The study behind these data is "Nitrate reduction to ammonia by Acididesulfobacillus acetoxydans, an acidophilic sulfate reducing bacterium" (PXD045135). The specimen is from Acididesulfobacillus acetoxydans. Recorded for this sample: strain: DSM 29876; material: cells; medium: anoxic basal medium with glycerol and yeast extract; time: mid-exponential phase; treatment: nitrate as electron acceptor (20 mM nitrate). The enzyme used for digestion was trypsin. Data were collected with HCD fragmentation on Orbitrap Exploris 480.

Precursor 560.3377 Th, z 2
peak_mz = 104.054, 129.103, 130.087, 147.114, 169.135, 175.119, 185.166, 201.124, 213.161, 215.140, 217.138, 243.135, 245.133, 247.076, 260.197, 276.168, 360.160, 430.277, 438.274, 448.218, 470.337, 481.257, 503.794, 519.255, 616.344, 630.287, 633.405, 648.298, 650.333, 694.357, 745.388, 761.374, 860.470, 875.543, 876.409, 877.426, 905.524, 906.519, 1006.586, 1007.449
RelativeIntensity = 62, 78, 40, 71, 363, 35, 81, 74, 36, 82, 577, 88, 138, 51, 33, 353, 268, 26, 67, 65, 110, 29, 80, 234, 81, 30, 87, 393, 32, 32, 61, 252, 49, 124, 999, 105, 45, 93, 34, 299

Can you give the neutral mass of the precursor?
1118.661 Da, found by subtracting 1.00728 from the m/z and multiplying the difference by 2.

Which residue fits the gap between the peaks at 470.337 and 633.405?
Between the peaks lies a gap of 163.068, matching tyrosine (Y), for which the residue mass is 163.063.

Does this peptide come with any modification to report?
None.

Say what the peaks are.
y1+ +K = 147.114, y2+ +I = 260.197, y4+ +PL = 470.337, y5+ +Y = 633.405, y7+ +NK = 875.543, y7++ = 438.274, y8+ +M = 1006.586, y8++ = 503.794, b2+ +LM = 245.133, b5+ +NKY = 650.333, b7+ +PL = 860.470, y1-H2O+ = 129.103, y1-NH3+ = 130.087, a2+ = 217.138, imm M = 104.054

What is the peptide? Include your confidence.
1. LMNKYPLIK - firm, 99%
Probably co-isolated: IMDIEAGDTR (2+, m/z 560.77): y1+ = 175.119, y2+ = 276.168, b3+ = 360.160, y4+ = 448.218, y5+ = 519.255, y6+ = 648.298, y8+ = 876.409, y9+ = 1007.449